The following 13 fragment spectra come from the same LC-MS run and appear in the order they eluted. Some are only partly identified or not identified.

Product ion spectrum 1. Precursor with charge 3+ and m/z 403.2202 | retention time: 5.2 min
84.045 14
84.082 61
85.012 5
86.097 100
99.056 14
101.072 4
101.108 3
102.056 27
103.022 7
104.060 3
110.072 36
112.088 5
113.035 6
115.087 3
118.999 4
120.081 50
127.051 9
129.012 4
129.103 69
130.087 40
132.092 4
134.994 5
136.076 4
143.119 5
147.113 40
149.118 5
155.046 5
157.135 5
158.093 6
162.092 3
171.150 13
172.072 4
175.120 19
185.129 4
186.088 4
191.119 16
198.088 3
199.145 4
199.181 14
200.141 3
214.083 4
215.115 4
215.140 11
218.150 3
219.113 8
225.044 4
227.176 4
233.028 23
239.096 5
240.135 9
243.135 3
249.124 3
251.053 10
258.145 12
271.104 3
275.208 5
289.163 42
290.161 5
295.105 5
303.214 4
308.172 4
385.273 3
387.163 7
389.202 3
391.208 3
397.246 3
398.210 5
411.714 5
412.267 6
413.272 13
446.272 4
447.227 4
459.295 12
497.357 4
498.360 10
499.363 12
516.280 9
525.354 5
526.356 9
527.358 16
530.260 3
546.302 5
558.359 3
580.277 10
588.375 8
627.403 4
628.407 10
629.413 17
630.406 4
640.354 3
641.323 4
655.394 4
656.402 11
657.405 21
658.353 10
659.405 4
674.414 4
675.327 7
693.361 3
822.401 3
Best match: LEGIHPDKGNK
Estimated confidence: 98%
Elemental formula: C52H86N16O17; Precursor neutral mass: 1206.639 Da
Explained peaks: immonium L/I 86.097 | y1-H2O 129.103 | immonium K-NH3 84.082 | y1-NH3 130.087 | y1 147.113 | immonium H 110.072 | immonium E 102.056 | immonium E-H2O 84.045 | a2 215.140 | y6 658.353 | y7++ 398.210 | y4 446.272 | internal GIH 308.172 | y6-NH3 641.323 | y7-H2O++ 389.202 | b2 243.135 | immonium K 101.108

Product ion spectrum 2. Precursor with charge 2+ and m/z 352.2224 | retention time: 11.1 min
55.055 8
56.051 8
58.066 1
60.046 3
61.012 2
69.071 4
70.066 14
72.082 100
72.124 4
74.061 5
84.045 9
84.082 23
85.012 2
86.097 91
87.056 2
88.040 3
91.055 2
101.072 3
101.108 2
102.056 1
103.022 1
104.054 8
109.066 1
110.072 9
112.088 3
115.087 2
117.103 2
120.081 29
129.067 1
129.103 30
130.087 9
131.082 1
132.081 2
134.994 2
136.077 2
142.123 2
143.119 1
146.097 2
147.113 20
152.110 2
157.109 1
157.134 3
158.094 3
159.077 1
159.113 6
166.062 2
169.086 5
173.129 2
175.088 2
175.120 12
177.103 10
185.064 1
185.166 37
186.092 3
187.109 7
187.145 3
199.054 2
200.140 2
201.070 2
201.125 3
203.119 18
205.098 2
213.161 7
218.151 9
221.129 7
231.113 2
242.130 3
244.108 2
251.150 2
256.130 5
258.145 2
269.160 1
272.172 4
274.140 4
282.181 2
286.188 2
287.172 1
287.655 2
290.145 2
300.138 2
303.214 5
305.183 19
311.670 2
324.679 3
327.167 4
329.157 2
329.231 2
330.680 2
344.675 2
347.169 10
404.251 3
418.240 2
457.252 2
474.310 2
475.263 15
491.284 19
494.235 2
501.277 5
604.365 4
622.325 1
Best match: VLSVSAK
Estimated confidence: 95%
Elemental formula: C31H58N8O10; Protein match: Conserved hypopethical protein (KsCSTR_15790, Q1Q1P4); Organism: Kuenenia stuttgartiensis; Precursor neutral mass: 702.430 Da
Explained peaks: immonium V 72.082 | immonium L/I 86.097 | a2 185.166 | y1-H2O 129.103 | immonium K-NH3 84.082 | y1 147.113 | y3 305.183 | y5 491.284 | y1-NH3 130.087 | y2 218.151 | internal SV 187.109 | b2 213.161 | internal SV-CO 159.113 | internal SVS-H2O 256.130 | y6 604.365 | internal SVS 274.140 | y4 404.251 | immonium S 60.046 | y2-NH3 201.125 | y2-H2O 200.140 | internal VSA 258.145 | immonium K 101.108 | b3-H2O 282.181 | y3-H2O 287.172 | internal SA 159.077 | internal SA-CO 131.082

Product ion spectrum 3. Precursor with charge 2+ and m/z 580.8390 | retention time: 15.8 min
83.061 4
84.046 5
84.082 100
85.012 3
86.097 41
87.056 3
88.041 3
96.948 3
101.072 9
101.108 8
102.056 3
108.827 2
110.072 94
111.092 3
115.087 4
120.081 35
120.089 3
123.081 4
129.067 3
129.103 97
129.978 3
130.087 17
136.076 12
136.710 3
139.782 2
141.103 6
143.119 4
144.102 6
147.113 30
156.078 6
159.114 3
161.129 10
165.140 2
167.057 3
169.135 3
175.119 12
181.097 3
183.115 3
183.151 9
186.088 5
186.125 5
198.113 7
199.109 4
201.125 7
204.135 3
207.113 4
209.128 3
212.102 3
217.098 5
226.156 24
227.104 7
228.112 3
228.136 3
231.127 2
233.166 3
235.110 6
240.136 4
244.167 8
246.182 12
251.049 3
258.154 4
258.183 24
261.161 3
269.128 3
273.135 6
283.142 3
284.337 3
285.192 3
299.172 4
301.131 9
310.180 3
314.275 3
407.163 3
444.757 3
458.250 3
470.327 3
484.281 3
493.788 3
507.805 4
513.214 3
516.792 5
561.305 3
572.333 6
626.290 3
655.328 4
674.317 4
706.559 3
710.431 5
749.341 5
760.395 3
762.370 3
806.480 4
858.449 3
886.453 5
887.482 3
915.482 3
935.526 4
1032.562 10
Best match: KPEDGKFIVK
Estimated confidence: 60%
Precursor neutral mass: 1159.663 Da
Explained peaks: immonium K-NH3 84.082 | y1-H2O 129.103 | immonium L/I 86.097 | immonium F 120.081 | y1 147.113 | b2 226.156 | y1-NH3 130.087 | y2 246.182 | a1 101.108 | y9++ 516.792 | immonium E-H2O 84.046 | y8 935.526 | internal PEDGKF 674.317 | y7 806.480 | immonium E 102.056 | b2-NH3 209.128 | b8++ 458.250 | immonium D 88.041

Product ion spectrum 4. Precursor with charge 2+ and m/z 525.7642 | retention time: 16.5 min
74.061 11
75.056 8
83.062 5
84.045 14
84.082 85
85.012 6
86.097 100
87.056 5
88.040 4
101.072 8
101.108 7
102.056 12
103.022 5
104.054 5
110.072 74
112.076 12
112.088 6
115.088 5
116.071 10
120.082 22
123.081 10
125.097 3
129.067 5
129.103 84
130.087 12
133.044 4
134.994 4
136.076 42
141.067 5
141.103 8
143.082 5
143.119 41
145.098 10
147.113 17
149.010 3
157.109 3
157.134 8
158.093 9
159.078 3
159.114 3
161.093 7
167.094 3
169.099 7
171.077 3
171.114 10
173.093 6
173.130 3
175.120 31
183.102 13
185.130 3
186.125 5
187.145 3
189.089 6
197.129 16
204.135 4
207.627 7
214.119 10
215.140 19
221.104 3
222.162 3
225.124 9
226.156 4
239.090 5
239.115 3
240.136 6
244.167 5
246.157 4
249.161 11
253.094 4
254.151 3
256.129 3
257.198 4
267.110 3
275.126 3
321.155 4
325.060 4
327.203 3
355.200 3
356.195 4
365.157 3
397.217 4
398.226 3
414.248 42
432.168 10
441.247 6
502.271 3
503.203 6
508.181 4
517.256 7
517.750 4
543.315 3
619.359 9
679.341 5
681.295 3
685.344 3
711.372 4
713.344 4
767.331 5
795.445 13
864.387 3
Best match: RC[Carbamidomethyl]DAPLYR
Estimated confidence: 30%
Precursor neutral mass: 1049.514 Da
Explained peaks: immonium L/I 86.097 | immonium Y 136.076 | y1 175.120 | b3 432.168 | y1-NH3 158.093 | y5 619.359 | parent-NH3++ 517.256 | immonium R-NH3 112.088 | b4 503.203 | immonium D 88.040 | immonium C(cam) 133.044 | b6 713.344 | y2-NH3 321.155 | y1-H2O 157.109 | a6 685.344

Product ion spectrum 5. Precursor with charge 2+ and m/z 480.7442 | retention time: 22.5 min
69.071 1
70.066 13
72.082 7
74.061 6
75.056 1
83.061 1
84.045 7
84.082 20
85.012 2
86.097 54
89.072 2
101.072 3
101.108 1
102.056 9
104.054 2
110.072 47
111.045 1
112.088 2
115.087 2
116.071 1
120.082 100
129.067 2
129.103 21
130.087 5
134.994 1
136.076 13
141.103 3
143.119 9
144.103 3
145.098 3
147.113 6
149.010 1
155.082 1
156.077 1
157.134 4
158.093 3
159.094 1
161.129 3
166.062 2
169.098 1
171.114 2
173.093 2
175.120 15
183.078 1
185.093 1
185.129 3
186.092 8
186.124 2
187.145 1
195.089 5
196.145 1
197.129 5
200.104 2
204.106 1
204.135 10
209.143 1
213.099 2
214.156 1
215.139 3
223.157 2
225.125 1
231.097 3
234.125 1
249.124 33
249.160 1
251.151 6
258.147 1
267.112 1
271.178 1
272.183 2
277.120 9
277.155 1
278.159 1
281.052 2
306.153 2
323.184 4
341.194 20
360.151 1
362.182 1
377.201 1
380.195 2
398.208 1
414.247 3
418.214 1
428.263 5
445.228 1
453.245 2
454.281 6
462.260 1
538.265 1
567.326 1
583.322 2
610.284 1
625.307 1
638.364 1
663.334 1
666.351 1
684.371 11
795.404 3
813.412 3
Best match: FEYLGFGK
Estimated confidence: 50%
Precursor neutral mass: 959.474 Da
Explained peaks: immonium F 120.082 | immonium L/I 86.097 | a2 249.124 | y1-H2O 129.103 | immonium K-NH3 84.082 | immonium Y 136.076 | y6 684.371 | y2 204.135 | internal LG-CO 143.119 | b2 277.120 | immonium E 102.056 | immonium E-H2O 84.045 | y1 147.113 | y1-NH3 130.087 | y7 813.412 | y7-H2O 795.404 | internal LG 171.114 | y2-H2O 186.124 | immonium K 101.108 | y7-H2O++ 398.208 | b5 610.284 | internal YL-CO 249.160 | internal YL 277.155

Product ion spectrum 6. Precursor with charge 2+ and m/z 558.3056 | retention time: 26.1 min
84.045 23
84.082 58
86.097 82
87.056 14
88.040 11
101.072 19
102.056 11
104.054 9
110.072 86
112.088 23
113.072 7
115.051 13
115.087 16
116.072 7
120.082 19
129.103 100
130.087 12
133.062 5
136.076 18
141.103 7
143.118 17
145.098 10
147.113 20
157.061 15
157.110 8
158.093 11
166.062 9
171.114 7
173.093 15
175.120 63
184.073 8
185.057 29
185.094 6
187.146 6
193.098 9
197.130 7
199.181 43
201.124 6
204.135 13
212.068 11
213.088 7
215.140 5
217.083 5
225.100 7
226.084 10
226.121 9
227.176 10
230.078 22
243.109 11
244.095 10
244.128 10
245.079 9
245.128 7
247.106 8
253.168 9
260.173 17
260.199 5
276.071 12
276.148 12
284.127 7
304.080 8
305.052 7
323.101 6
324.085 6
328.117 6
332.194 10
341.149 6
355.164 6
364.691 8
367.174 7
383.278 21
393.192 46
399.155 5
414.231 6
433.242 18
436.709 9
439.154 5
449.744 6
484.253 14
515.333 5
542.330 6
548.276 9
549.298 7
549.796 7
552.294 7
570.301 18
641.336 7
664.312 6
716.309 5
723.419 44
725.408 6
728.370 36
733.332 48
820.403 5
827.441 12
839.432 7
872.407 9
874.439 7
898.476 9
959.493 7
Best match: LIRPQDMSR
Estimated confidence: 25%
Precursor neutral mass: 1114.597 Da
Explained peaks: immonium L/I 86.097 | y1 175.120 | y6 733.332 | y3 393.192 | b6 723.419 | a2 199.181 | immonium Q-NH3 84.045 | immonium R-NH3 112.088 | b3 383.278 | immonium Q 101.072 | y1-NH3 158.093 | immonium D 88.040 | b2 227.176 | immonium M 104.054 | y7-NH3 872.407 | y7-NH3++ 436.709 | y1-H2O 157.110 | parent-NH3++ 549.796 | y2-NH3 245.128 | parent-H2O++ 549.298 | internal PQD 341.149 | y6-NH3 716.309

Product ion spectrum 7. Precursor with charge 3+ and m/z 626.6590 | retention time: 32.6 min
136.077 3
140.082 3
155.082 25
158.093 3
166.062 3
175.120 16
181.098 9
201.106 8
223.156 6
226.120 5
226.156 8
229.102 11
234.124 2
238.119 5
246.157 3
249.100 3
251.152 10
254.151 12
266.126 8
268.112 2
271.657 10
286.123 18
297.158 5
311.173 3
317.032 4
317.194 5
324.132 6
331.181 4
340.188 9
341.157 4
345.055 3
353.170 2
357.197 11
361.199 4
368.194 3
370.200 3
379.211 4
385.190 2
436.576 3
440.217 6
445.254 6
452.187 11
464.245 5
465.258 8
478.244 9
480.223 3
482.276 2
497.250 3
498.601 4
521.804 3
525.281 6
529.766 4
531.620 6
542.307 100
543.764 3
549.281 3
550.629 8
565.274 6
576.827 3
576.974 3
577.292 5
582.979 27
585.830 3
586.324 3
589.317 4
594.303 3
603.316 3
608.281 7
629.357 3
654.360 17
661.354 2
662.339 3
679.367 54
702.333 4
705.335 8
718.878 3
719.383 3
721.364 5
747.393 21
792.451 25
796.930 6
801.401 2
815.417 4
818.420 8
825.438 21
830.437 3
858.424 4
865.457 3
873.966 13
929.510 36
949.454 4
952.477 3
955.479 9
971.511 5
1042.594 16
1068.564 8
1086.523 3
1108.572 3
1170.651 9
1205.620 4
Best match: MPGVGEHQIHIHPQAAR
Estimated confidence: 99%
Elemental formula: C81H128N28O22S; Protein match: Nitrite oxidoreductase subunit A (narG, Q1PZD8); Organism: Kuenenia stuttgartiensis; Precursor neutral mass: 1876.955 Da
Explained peaks: y5 542.307 | y6 679.367 | y8 929.510 | y16+++ 582.979 | internal PG 155.082 | y7 792.451 | y13++ 747.393 | y15++ 825.438 | b3 286.123 | y11++ 654.360 | y1 175.120 | y9 1042.594 | y16++ 873.966 | internal PGV 254.151 | a4 357.197 | b2 229.102 | internal GEHQ 452.187 | y5++ 271.657 | internal IH 251.152 | y6++ 340.188 | y10 1170.651 | a2 201.106 | internal HQ 266.126 | y15+++ 550.629 | y8++ 465.258 | internal GEH 324.132 | internal IH-CO 223.156 | y14++ 796.930 | y5-NH3 525.281 | internal PGVGE 440.217 | y4 445.254 | y14+++ 531.620 | internal PQA 297.158 | internal PQ 226.120 | y3 317.194 | internal HQI 379.211 | b9 949.454 | y9++ 521.804 | y10++ 585.830 | y6-NH3 662.339 | internal PGVG 311.173 | y1-NH3 158.093 | b10 1086.523 | y2 246.157 | y12++ isotope 719.383 | y16-NH3++ 865.457 | internal PQAA 368.194 | y12++ 718.878 | b10++ 543.764 | b3-H2O 268.112 | b4 385.190

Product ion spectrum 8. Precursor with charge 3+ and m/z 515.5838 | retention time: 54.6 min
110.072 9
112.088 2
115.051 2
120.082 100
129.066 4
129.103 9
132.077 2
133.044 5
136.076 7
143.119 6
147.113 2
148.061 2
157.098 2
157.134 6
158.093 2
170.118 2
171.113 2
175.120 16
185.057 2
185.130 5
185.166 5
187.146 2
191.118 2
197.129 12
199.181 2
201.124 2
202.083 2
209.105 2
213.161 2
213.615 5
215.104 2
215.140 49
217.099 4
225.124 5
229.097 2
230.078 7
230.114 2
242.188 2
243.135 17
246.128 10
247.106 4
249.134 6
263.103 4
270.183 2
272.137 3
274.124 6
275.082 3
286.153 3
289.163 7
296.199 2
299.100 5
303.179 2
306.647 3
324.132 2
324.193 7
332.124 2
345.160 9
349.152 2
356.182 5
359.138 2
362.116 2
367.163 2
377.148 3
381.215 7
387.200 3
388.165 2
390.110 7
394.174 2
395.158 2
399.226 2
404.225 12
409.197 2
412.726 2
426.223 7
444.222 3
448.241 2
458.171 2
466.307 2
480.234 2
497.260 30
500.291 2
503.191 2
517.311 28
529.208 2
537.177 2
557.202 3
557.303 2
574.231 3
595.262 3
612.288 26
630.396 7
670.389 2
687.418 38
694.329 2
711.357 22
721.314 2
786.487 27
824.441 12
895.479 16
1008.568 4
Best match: no confident match
Precursor neutral mass: 1543.730 Da
A peptide near this m/z would explain some peaks: EIVGILTQR (2+), giving y1 175.120 | b2 243.135 | y2 303.179 | b4 399.226 | y3 404.225 | y4 517.311 | y5 630.396 | y6 687.418 | y7 786.487

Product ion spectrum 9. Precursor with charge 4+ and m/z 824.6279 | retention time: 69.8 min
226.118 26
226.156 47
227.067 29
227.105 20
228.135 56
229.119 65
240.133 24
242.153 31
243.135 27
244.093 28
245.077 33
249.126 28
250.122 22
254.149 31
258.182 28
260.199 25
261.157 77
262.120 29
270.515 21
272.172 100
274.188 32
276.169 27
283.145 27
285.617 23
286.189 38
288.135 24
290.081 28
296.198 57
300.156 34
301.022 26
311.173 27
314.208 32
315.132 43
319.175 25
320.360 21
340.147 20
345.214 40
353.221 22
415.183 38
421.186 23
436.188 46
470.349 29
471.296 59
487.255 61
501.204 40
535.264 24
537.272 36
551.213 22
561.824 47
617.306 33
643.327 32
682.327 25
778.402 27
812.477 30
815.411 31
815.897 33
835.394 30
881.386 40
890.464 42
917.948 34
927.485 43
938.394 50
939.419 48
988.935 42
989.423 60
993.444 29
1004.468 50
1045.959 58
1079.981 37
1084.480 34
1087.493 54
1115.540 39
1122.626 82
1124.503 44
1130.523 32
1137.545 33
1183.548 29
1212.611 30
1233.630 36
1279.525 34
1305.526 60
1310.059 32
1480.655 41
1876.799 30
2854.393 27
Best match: not identified
Precursor neutral mass: 3294.482 Da

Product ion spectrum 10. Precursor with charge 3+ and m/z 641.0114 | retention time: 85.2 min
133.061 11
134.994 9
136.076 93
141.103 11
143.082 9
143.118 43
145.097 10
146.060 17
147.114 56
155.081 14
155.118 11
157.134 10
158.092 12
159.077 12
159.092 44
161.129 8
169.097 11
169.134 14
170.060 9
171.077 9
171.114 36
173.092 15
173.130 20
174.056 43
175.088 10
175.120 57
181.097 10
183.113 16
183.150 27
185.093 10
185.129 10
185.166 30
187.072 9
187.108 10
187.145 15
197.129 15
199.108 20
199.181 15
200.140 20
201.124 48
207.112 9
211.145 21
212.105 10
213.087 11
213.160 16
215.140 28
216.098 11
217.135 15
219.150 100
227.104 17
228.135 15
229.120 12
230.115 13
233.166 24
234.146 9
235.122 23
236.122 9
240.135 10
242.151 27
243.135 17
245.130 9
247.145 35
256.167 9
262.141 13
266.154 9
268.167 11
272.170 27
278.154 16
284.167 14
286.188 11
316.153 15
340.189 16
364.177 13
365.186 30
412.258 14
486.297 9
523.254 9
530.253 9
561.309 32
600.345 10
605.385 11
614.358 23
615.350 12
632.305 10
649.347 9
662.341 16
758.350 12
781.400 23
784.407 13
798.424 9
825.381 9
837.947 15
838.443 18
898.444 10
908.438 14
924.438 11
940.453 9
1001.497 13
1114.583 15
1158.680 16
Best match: FVISDIVSDREVPVSMK
Estimated confidence: 65%
Precursor neutral mass: 1920.012 Da
Explained peaks: a2 219.150 | y1 147.114 | b2 247.145 | y5 561.309 | y3 365.186 | y14++ 781.400 | y15++ isotope 838.443 | y2 278.154 | y15++ 837.947

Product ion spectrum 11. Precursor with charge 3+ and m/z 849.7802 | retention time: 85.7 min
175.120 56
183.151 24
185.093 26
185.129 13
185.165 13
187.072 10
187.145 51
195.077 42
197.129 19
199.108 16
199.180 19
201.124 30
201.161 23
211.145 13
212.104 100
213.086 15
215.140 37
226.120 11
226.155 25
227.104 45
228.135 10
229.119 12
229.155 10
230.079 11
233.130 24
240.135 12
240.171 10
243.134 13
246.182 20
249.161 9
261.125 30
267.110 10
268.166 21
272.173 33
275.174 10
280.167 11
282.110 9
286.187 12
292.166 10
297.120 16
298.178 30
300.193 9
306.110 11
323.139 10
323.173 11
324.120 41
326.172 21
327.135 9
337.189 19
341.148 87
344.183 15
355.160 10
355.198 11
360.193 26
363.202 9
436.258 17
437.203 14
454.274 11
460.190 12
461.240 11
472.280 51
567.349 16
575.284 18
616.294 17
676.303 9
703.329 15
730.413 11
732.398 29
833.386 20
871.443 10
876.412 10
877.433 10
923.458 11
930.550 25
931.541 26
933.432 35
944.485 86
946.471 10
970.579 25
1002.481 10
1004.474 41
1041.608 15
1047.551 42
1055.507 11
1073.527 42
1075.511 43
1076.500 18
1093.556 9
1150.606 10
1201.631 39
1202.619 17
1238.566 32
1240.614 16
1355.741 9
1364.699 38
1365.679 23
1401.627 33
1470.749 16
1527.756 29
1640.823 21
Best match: NPEIPGISVLYYKEPDSQSAAIR
Estimated confidence: 99%
Elemental formula: C114H179N29O37; Precursor neutral mass: 2546.319 Da
Explained peaks: b2 212.104 | b3 341.148 | y9 944.485 | y1 175.120 | y10 1073.527 | y19++ 1047.551 | b2-NH3 195.077 | b3-NH3 324.120 | y11 1201.631 | y12 1364.699 | y13 1527.756 | y7 732.398 | y14 1640.823 | internal IPG 268.166 | internal KEP-H2O 337.189 | internal PGISVL 567.349 | b4-NH3 437.203 | internal KEP 355.198 | b3-H2O 323.139 | internal ISV 300.193

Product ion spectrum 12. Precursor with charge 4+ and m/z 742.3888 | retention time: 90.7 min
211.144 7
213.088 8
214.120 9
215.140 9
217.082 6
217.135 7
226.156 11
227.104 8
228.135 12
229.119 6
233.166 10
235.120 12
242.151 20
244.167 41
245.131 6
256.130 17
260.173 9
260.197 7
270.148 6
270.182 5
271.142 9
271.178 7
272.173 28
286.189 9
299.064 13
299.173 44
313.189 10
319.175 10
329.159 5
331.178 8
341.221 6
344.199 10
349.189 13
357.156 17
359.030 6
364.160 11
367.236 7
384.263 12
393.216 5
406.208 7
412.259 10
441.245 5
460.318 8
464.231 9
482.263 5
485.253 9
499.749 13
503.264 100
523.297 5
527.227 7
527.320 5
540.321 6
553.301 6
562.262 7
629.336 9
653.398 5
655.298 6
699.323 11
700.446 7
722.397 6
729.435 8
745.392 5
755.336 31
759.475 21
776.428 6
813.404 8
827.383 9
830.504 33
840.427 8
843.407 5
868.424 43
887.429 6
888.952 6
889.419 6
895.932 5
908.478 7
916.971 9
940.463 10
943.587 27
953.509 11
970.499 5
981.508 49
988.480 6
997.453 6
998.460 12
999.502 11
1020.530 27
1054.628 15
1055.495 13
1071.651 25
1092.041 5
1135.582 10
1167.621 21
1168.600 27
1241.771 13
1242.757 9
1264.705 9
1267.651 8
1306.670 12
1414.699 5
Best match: VQRPATC[Carbamidomethyl]NAMETMLVHENIAPVFLPK
Estimated confidence: 45%
Precursor neutral mass: 2965.526 Da
Explained peaks: y2 244.167 | y18++ 1020.530 | b9++ 499.749 | b2 228.135 | y2-H2O 226.156 | y11 1264.705 | b8++ 464.231 | b7 813.404 | y6 700.446 | b15-NH3++ 843.407

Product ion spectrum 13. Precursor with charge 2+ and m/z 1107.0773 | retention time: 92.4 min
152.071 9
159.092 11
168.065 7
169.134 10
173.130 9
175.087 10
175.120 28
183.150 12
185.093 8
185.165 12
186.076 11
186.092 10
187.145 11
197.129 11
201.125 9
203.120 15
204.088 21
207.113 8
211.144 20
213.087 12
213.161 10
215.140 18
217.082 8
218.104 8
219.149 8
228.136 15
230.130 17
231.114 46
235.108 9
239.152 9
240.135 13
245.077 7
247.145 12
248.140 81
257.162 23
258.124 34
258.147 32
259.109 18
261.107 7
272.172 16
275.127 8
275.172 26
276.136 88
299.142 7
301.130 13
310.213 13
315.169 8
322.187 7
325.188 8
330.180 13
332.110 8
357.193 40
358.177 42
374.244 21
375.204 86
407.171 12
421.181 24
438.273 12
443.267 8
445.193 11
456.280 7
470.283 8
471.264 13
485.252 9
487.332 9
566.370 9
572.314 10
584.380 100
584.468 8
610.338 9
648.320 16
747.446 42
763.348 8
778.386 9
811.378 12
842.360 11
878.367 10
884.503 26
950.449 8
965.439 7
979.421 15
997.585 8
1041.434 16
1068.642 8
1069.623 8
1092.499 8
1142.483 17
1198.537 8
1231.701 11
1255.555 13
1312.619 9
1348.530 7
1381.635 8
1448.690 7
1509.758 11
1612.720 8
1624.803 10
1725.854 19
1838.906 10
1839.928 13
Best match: QFVLTDDYYALHYPLVQK
Estimated confidence: 99%
Elemental formula: C106H153N23O29; Protein match: Flagellar assembly factor FliW (fliW, Q1Q2S4); Organism: Kuenenia stuttgartiensis; Precursor neutral mass: 2212.140 Da
Explained peaks: y5 584.380 | b2 276.136 | b3 375.204 | a2 248.140 | y6 747.446 | b3-NH3 358.177 | b3-H2O 357.193 | b2-H2O 258.124 | y2-NH3 258.147 | y2 275.172 | y7 884.503 | y2-H2O 257.162 | y3 374.244 | internal PL 211.144 | y14 1725.854 | internal LT 215.140 | b2-NH3 259.109 | internal VQ 228.136 | b15 1839.928 | internal HY 301.130 | internal PLV 310.213 | b4-NH3 471.264 | internal PL-CO 183.150 | internal FV 247.145 | internal VL-CO 185.165 | internal PLVQ 438.273 | internal LTDD 445.193 | y10 1231.701 | internal LT-H2O 197.129 | internal LT-CO 187.145 | y12 1509.758 | y15 1838.906 | internal VL 213.161 | y13 1624.803 | b5-NH3 572.314 | b11-NH3 1312.619 | internal YA 235.108 | y4 487.332 | internal YALH 485.252 | internal YA-CO 207.113 | b13-NH3 1612.720 | internal TD 217.082 | y8 997.585 | b4-H2O 470.283 | b10-H2O 1198.537 | internal TDD 332.110 | internal FV-CO 219.149 | b8-NH3 965.439 | b12-H2O 1448.690 | internal ALH 322.187

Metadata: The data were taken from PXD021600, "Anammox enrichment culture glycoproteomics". Organisms in this study: Candidatus Kuenenia stuttgartensis and Candidatus Brocadia sapporoensis. Proteolysis: trypsin. The measurements used Q Exactive as the mass spectrometer and HCD for fragmentation.